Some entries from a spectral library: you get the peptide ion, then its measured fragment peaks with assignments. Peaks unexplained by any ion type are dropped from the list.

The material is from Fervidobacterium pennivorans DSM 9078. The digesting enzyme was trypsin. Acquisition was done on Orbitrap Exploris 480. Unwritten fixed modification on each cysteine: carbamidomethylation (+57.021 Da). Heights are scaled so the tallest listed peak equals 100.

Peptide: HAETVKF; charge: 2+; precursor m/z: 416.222
120.081 = 73% = Imm-F
166.086 = 53% = y1
181.109 = 25% = a2
209.103 = 100% = b2
294.181 = 39% = y2
320.134 = 28% = b3-H2O
338.143 = 27% = b3
421.183 = 60% = b4-H2O
439.191 = 55% = b4
510.266 = 33% = a5
520.251 = 53% = b5-H2O
538.261 = 31% = b5
Reliability: 0.98

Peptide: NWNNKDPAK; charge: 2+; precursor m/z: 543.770
129.102 = 41% = y1-H2O
130.086 = 26% = y1-NH3
147.113 = 59% = y1
159.092 = 31% = Imm-W
218.150 = 23% = y2
273.135 = 54% = a2
284.100 = 10% = b2-NH3
301.130 = 18% = b2
315.203 = 100% = y3
430.231 = 8% = y4
672.368 = 12% = y6
755.314 = 14% = b6-NH3
769.386 = 11% = y7-NH3
786.411 = 39% = y7
Reliability: 0.99